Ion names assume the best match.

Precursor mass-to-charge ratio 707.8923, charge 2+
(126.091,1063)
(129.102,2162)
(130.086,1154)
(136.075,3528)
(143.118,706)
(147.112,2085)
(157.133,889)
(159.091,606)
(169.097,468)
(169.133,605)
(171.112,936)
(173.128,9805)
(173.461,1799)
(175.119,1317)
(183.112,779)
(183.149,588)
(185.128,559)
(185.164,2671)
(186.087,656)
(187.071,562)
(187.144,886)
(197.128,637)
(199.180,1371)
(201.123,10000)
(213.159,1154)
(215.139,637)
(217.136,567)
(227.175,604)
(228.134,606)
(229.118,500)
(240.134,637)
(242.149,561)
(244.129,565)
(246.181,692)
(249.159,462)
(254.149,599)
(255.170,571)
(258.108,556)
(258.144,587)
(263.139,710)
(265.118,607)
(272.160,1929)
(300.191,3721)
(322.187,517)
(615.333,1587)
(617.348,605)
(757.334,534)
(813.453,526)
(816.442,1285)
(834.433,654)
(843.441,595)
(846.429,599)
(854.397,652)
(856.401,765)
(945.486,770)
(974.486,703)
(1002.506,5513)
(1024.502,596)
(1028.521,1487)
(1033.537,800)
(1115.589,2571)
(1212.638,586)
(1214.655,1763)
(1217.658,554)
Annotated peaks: 147.11 -> y1 +K, 246.18 -> y2 +V, 617.35 -> y5 +EEL, 816.44 -> y7 +AQ, 945.49 -> y8 +E, 1002.51 -> y9 +G, 1115.59 -> y10 +I, 1214.66 -> y11 +V, 201.12 -> b2 +TV, 300.19 -> b3 +V, 129.10 -> y1-H2O, 130.09 -> y1-NH3, 183.11 -> b2-H2O, 173.13 -> a2, 143.12 -> int IG-CO, 171.11 -> int IG, 185.16 -> int VI-CO, 187.07 -> int GE, 213.16 -> int VI, 258.11 -> int QE
Putative IDs:
1) TVVIGEAQEELVK (prob. 0.99)
Mods: none
Share of listed intensity explained: 58%
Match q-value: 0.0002
Apparently also in the isolation window: TVALGQVEPELEK, 2+, precursor 706.89. Ions: 272.16 -> b3, 615.33 -> y5, 843.44 -> y7, 1028.52 -> y9, 1212.64 -> y11

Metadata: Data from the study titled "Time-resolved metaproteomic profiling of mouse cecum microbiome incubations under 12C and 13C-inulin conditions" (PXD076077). Protease: trypsin. Fragmentation was carried out by HCD, with Orbitrap Fusion as the instrument.